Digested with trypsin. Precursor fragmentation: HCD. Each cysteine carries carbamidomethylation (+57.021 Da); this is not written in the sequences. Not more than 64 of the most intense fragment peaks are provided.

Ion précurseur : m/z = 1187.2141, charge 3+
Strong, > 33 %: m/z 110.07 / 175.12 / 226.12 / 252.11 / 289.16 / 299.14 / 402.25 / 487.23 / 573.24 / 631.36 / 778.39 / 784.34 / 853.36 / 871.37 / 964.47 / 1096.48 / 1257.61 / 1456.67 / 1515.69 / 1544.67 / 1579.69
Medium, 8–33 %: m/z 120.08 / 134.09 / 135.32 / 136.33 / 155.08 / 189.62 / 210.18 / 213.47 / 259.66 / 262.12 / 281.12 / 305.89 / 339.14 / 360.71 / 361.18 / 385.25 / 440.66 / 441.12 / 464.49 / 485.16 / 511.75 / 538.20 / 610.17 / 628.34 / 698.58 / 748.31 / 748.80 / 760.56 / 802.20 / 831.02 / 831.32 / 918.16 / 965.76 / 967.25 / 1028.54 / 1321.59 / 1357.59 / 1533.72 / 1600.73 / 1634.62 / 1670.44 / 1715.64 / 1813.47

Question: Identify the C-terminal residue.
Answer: R = arginine.

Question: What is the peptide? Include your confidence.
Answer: HNSFSPNSPQFNVSGPGLLEEDNQWM[Oxidation]TQINR
Conf.: 0.99

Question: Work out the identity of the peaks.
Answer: 175.12: y1 +R, 289.16: y2 +N, 402.25: y3 +I, 631.36: y5 +TQ, 778.39: y6 +M[Oxidation], 964.47: y7 +W, 1321.59: y10 +DNQ, 1579.69: y12 +EE, 252.11: b2 +HN, 339.14: b3 +S, 573.24: b5 +FS, 784.34: b7 +PN, 871.37: b8 +S, 1096.48: b10 +PQ, 1357.59: b12 +FN, 1456.67: b13 +V, 1600.73: b15 +SG, 1028.54: y8-CH4SO, 1257.61: y10-CH4SO, 1515.69: y12-CH4SO, 853.36: b8-H2O, 155.08: internal-GP, 226.12: internal-PQ, 262.12: internal-FN, 281.12: internal-SPN-H2O, 299.14: internal-SPN, 487.23: internal-PQFN, 110.07: imm(H), 120.08: imm(F)

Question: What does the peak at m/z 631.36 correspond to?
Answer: The m/z 631.36 peak is y5, meaning the last 5 residues (TQINR), charge 1+.

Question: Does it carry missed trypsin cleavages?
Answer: No missed sites.